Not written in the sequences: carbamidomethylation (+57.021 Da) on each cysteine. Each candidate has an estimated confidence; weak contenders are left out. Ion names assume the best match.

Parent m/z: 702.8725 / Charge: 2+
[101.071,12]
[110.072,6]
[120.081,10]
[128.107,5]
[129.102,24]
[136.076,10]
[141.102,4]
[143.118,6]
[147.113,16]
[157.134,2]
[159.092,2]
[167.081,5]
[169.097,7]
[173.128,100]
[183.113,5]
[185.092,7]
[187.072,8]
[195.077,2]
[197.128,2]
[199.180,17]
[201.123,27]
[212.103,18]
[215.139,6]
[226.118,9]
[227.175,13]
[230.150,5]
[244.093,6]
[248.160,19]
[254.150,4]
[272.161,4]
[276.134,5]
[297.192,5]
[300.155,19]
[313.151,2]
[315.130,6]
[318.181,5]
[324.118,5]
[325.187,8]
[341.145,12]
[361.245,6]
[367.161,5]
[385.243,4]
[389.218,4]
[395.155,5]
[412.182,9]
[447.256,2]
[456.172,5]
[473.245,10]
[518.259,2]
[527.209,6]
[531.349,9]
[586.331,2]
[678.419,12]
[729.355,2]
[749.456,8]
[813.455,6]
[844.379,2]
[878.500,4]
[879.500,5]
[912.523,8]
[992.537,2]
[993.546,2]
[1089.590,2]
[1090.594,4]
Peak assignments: imm. F at 120.081, y1-H2O at 129.102, y1 at 147.113, a2 at 173.128, b2-H2O at 183.113, internal IT-H2O at 197.128, internal LI-CO at 199.180, b2 at 201.123, internal PN at 212.103, internal IT at 215.139, internal LI at 227.175, y2-H2O at 230.150, internal NE at 244.093, y2 at 248.160, internal AFG at 276.134, internal NEA at 315.130, internal FGL at 318.181, internal PNE at 341.145, y3 at 361.245, internal GLIT at 385.243, internal AFGL at 389.218, internal PNEA at 412.182, internal DPNE at 456.172, y5 at 531.349, y6 at 678.419, y7 at 749.456, y8 at 878.500, y9 at 992.537, y9 isotope at 993.546, y10 at 1089.590
Top candidate: TVDPNEAFGLITK
Assignment confidence: 0.99
Precursor error: +0.6 ppm
Taxon: Saccharomyces cerevisiae
Observed mass: 1403.730 Da
Peptide ends: one end was not made by the enzyme

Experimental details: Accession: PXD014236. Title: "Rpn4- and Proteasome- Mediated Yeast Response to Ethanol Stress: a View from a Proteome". The sample is from Saccharomyces cerevisiae. Sample conditions: medium: YPD. For digestion, trypsin was used. Instrument used: Q Exactive HF.